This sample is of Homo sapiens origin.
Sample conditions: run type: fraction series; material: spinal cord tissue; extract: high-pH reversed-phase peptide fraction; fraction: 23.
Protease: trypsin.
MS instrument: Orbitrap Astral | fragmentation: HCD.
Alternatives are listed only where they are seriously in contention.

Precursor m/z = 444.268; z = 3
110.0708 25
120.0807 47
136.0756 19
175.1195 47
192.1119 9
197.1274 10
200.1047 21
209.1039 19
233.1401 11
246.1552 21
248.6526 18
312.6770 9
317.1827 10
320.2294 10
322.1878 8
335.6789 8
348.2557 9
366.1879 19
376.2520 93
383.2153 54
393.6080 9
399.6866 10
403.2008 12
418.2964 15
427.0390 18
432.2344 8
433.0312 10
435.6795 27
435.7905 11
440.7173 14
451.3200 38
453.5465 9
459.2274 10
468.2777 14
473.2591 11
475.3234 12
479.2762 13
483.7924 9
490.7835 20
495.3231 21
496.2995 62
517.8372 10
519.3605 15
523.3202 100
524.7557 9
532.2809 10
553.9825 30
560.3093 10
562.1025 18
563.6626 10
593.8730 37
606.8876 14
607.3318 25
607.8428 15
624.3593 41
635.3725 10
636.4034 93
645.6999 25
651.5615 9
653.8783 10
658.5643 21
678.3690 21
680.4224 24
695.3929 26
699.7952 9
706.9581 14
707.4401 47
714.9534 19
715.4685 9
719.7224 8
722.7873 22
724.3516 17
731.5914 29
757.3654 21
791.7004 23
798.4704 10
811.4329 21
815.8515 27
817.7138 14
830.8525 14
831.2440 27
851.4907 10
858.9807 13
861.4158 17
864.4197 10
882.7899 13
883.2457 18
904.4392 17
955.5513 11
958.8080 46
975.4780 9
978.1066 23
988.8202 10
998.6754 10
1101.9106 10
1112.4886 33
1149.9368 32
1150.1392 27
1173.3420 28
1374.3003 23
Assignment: [TMTpro]-AFLAQIHAR, almost certain
Molecular formula: C55[13C]7H100N16[15N]2O14 | Calculated monoisotopic mass: 1329.7842 Da | Share of listed intensity explained: 39% | Bonds covered: 8 of 8 | Organism: Homo sapiens | Precursor neutral mass: 1329.782 Da
Labelled peaks:
523.3202 b2
636.4034 b3
376.2520 b1
496.2995 y4
383.2153 y3
120.0807 immonium F
175.1195 y1
707.4401 b4
624.3593 y5
695.3929 y6
110.0708 immonium H
607.3318 y5-NH3
246.1552 y2
678.3690 y6-NH3
495.3231 a2
366.1879 y3-NH3
248.6526 y4 2+
479.2762 y4-NH3
955.5513 y8
312.6770 y5 2+
192.1119 y3 2+
348.2557 a1
322.1878 int. IHA